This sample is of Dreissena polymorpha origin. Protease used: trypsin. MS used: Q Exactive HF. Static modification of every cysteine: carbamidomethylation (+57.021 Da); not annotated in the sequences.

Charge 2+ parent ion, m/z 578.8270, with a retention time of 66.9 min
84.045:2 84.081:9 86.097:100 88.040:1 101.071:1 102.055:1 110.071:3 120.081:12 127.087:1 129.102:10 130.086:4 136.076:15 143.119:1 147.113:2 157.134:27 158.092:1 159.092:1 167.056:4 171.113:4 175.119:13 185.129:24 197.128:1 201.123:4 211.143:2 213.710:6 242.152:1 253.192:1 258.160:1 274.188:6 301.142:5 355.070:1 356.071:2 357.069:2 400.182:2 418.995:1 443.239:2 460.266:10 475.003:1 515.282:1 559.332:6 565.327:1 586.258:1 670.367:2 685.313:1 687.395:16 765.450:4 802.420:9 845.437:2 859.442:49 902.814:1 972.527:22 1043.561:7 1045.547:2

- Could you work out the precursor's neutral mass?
  The expression (m/z − 1.00728) × 2 evaluates to 1155.639 Da.

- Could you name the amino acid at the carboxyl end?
  Arginine (R).

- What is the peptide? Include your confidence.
    LAIGDQVWVR, probability 0.99

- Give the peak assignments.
  Imm-Q-NH3	84.045
Imm-L/I	86.097
Imm-D	88.040
Imm-Q	101.071
int IG-CO	143.119
a2	157.134
y1-NH3	158.092
Imm-W	159.092
int IG	171.113
y1	175.119
b2	185.129
int AIG	242.152
y2	274.188
int GDQV	400.182
y3-NH3	443.239
y3	460.266
y4	559.332
y5-NH3	670.367
y5	687.395
y6	802.420
y7	859.442
y8	972.527
y9	1043.561

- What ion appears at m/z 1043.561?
  For m/z 1043.561, the assignment is y9: the last 9 residues (AIGDQVWVR), charge 1+.

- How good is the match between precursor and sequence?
  Using the theoretical m/z of 578.8273, one obtains an error of -0.5 ppm.

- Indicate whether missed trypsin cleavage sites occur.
  Zero missed sites.

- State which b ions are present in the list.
  b2.